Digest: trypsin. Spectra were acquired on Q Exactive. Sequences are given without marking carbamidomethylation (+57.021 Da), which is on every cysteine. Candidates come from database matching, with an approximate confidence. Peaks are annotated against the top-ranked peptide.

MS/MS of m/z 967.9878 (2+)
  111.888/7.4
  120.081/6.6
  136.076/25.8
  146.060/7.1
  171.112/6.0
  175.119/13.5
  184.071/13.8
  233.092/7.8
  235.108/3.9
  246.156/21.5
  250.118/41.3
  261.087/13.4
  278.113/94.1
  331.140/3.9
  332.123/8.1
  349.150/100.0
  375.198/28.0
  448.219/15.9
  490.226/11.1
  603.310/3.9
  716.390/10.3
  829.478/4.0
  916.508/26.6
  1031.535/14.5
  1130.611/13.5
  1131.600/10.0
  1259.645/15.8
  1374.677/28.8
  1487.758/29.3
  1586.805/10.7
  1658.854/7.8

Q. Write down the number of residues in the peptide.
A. The peptide is 17 residues long.

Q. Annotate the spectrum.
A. 136.076 [Imm-Y] | 171.112 [internal AV] | 175.119 [y1] | 235.108 [internal YA] | 246.156 [y2] | 250.118 [a2] | 261.087 [b2-NH3] | 278.113 [b2] | 331.140 [b3-H2O] | 332.123 [b3-NH3] | 349.150 [b3] | 375.198 [y3] | 448.219 [b4] | 490.226 [y4] | 603.310 [y5] | 716.390 [y6] | 829.478 [y7] | 916.508 [y8] | 1031.535 [y9] | 1130.611 [y10] | 1259.645 [y11] | 1374.677 [y12] | 1487.758 [y13]

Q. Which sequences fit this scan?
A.
#1 NYAVIDEVDSILIDEAR - 99%

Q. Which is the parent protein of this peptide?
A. Protein translocase subunit SecA (secA, Q55357), residues 208 to 224.